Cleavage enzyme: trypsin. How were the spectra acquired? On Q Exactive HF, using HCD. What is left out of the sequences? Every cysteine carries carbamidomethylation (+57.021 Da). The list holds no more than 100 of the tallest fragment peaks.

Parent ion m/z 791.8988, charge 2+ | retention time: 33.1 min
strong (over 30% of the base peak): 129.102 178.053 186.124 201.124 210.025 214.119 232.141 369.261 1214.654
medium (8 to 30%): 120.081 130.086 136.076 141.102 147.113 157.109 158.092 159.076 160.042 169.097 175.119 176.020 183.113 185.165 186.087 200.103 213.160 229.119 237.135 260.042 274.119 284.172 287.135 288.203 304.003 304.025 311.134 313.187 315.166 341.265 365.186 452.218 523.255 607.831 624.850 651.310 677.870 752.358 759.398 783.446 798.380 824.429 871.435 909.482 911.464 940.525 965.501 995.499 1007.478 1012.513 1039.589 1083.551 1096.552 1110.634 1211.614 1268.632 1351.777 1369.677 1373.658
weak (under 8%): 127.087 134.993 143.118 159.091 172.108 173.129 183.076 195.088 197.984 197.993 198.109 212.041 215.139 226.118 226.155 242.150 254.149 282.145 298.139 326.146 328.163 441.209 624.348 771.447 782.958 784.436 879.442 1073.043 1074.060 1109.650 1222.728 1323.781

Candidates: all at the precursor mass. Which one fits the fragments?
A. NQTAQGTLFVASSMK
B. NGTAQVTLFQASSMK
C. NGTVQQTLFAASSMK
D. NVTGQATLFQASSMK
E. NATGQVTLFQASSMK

It is D, NVTGQATLFQASSMK. Per candidate, the matched b and y ions number 4 for A, 8 for B, 6 for C, 14 for D and 10 for E.

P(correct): 99%
Labelled peaks:
- F immonium, 120.081
- y1-H2O, 129.102
- y1-NH3, 130.086
- y1, 147.113
- a2, 186.124
- b2, 214.119
- internal-TGQ, 287.135
- b3-NH3, 298.139
- b3, 315.166
- y3, 365.186
- y4, 452.218
- y5, 523.255
- y6, 651.310
- y7, 798.380
- y8, 911.464
- y9, 1012.513
- y10, 1083.551
- y11, 1211.614
- y12, 1268.632
- y13, 1369.677